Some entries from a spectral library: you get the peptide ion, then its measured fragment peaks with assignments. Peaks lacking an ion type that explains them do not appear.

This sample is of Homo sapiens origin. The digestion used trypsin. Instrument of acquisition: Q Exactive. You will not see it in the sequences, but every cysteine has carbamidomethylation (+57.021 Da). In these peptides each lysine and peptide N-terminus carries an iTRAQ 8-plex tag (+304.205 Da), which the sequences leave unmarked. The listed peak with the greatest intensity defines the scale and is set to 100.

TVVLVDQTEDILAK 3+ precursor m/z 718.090
101.071 7 Q immonium
102.055 17 E immonium
305.209 21 intact tag
346.124 9 TED internal
406.257 13 b1
451.315 100 y1
487.316 8 b2-H2O
505.327 26 b2
522.353 42 y2
604.395 55 b3
635.437 27 y3
816.547 24 b5
931.574 13 b6
Reliability: 0.99

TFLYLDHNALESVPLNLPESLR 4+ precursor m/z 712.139
110.072 100 H immonium
136.076 22 Y immonium
175.119 28 y1
325.187 41 PLN internal
375.235 14 y3
597.826 25 b7++
601.331 84 y5
654.846 58 b8++
666.417 13 b3
681.360 14 b9-H2O++
690.365 76 b9++
714.414 12 y6
746.907 20 b10++
811.429 21 b11++
828.457 45 y7
845.935 26 b12-H2O++
1038.595 41 y9
1057.586 23 b6
Reliability: 0.99

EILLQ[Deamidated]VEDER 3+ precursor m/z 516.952
102.055 13 E immonium
158.092 8 y1-NH3
175.119 36 y1
215.139 7 LQ[Deamidated]-CO internal
243.134 8 LQ[Deamidated] internal
245.077 5 ED internal
286.151 4 y2-H2O
287.135 6 y2-NH3
304.162 82 y2
406.258 6 a1
419.188 12 y3
434.252 100 b1
519.342 13 a2
530.220 4 y4-H2O
547.336 77 b2
548.231 15 y4
632.427 7 a3
647.301 26 y5
660.420 42 b3
758.333 9 y6-H2O
773.507 8 b4
776.343 23 y6
889.427 13 y7
902.555 5 b5
Reliability: 0.99

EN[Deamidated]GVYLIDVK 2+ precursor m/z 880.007
129.102 4 GV-CO internal
136.076 19 Y immonium
157.097 4 GV internal
249.160 4 YL-CO internal
277.155 4 YL internal
305.208 14 intact tag
320.160 7 GVY internal
406.255 7 a1
434.251 60 b1
451.316 42 y1
531.272 5 b2-H2O
549.279 100 b2
550.383 40 y2
606.300 16 b3
665.411 13 y3
677.375 11 a4
705.367 22 b4
778.502 6 y4
840.438 6 a5
868.432 18 b5
891.573 4 y5
981.517 18 b6
1054.632 3 y6
1094.607 6 b7
1209.625 14 b8
Reliability: 0.99

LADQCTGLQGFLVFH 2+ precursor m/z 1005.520
101.071 6 Q immonium
110.072 61 H immonium
133.043 9 C(cam) immonium
156.077 100 y1
285.134 22 y2-H2O
303.145 38 y2
305.209 23 intact tag
318.182 5 GFL internal
390.298 10 a1
402.216 7 y3
418.293 49 b1
489.330 12 b2
604.358 21 b3
732.417 10 b4
892.446 7 b5
993.486 6 b6
1050.519 17 b7
1163.601 12 b8
1608.817 7 b12
Reliability: 0.99

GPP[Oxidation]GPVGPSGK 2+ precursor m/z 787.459
362.230 100 b1
451.318 23 y1
508.332 12 y2
558.319 10 y9++
606.848 43 y10++
629.353 18 b4
692.423 22 y4
749.445 33 y5
825.464 11 b6
945.560 11 y7
1002.579 12 y8
1115.644 15 y9
1212.690 17 y10
Reliability: 0.90